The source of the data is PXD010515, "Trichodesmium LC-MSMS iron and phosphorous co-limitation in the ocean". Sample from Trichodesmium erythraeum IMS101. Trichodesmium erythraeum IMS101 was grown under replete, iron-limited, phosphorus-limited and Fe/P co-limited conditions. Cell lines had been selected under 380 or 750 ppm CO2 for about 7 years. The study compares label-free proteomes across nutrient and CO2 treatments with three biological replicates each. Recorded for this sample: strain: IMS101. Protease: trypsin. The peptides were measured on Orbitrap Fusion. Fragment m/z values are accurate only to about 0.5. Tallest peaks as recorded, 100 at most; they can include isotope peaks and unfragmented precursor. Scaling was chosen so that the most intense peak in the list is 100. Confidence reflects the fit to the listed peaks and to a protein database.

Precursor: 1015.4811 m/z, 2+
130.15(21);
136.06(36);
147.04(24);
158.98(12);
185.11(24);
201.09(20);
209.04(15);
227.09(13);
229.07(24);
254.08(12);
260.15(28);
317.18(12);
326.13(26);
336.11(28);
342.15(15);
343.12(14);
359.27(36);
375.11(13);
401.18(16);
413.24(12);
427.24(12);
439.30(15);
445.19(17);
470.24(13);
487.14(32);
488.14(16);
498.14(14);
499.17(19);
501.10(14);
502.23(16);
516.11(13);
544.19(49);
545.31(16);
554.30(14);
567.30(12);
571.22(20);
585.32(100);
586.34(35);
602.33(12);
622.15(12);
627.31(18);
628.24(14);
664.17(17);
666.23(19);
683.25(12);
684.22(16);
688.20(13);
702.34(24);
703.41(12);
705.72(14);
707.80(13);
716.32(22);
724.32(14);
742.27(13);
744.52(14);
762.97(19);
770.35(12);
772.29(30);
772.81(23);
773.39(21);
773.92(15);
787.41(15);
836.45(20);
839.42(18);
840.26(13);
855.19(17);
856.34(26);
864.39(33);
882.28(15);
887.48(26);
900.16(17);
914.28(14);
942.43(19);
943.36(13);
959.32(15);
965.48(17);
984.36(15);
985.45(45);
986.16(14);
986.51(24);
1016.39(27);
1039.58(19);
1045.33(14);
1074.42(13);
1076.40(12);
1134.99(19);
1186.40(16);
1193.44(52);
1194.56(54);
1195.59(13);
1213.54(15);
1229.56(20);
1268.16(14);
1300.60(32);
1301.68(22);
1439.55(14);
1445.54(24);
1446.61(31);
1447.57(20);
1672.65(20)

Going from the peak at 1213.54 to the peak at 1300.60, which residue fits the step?
Observed 87.06, residue mass 87.03, matched to serine (S).

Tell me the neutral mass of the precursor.
2028.948 Da, where the mass equals 2 times (m/z − 1.00728).

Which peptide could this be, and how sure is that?
(pyro)-QPYDGWSLDERDPEVIK (prob. 0.99)

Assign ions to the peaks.
585.32 is y5, 544.19 is b5, 985.45 is y8, 359.27 is y3, 136.06 is immonium Y, 586.34 is y5 13C, 487.14 is b4, 1300.60 is y11, 772.29 is y13(2+) or b13(2+), 260.15 is y2, 856.34 is y7, 147.04 is y1, 1445.54 is b12, 702.34 is a6, 1301.68 is y11 13C, 839.42 is y7-NH3, 545.31 is b5 13C, 209.04 is b2, 1213.54 is y10, 342.15 is y3-NH3, 1045.33 is b9, 516.11 is a5, 470.24 is y4-H2O or b4-NH3, 158.98 is immonium W, 567.30 is y5-H2O

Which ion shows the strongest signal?
The identity of the m/z 585.32 peak is y5: the last 5 residues (PEVIK), charge 1+.

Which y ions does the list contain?
y1, y2, y3, y5, y7, y8, y10 and y11.

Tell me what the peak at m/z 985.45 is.
The peak at m/z 985.45 is the ion y8, which here means the last 8 residues (ERDPEVIK), charge 1+.